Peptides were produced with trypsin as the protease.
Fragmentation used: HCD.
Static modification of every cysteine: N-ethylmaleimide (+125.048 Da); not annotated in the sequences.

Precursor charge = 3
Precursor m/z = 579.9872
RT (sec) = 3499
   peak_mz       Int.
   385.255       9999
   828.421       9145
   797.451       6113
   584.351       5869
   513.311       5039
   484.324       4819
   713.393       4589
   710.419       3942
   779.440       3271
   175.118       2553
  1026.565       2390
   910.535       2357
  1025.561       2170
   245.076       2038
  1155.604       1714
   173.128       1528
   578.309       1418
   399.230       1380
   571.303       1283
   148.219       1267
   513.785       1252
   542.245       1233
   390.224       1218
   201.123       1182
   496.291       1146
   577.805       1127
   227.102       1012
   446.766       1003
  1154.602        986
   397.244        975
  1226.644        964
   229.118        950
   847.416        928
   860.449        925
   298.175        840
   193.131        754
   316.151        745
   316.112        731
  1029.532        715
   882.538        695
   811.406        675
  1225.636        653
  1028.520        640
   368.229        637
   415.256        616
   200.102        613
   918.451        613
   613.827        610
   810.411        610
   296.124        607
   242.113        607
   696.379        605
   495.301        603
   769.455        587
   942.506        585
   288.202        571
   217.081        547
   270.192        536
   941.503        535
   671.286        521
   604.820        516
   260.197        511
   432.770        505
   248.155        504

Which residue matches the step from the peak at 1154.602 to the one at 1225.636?
The gap comes to 71.034. The residue that fits is alanine (A), residue mass 71.037.

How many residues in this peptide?
Residue count: 15.

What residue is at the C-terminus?
R, that is, arginine.

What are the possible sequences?
1) IRLTPESLDEAQPLR [confident, 99%]

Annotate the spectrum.
y3 = 385.255; y7 = 828.421; b7 = 797.451; y5 = 584.351; y4 = 513.311; b4 = 484.324; y6 = 713.393; b6 = 710.419; b7-H2O = 779.440; y1 = 175.118; b9 iso1 = 1026.565; b8 = 910.535; b9 = 1025.561; internal DE = 245.076; internal SL-CO = 173.128; b10(2+) iso1 = 578.309; b7(2+) = 399.230; internal PESLD = 542.245; b7-H2O(2+) = 390.224; internal SL = 201.123; y4-NH3 = 496.291; b10(2+) = 577.805; internal PE = 227.102; b8-H2O(2+) = 446.766; b10 = 1154.602; b11 iso1 = 1226.644; internal LD = 229.118; y3(2+) = 193.131; internal SLD = 316.151; internal DEA = 316.112; a8 = 882.538; b11 = 1225.636; y3-NH3 = 368.229; internal AQ = 200.102; y7-H2O = 810.411; y4-H2O = 495.301; a7 = 769.455; y8 iso1 = 942.506; y2 = 288.202; internal ES = 217.081; b2 = 270.192; y8 = 941.503; internal PESLDE = 671.286

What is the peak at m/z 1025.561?
At m/z 1025.561 the ion is b9, which denotes the first 9 residues (IRLTPESLD), charge 1+.

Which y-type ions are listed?
y1, y2, y3, y4, y5, y6, y7 and y8.

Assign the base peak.
The peak at m/z 385.255 is assigned to y3, which represents the last 3 residues (PLR), charge 1+.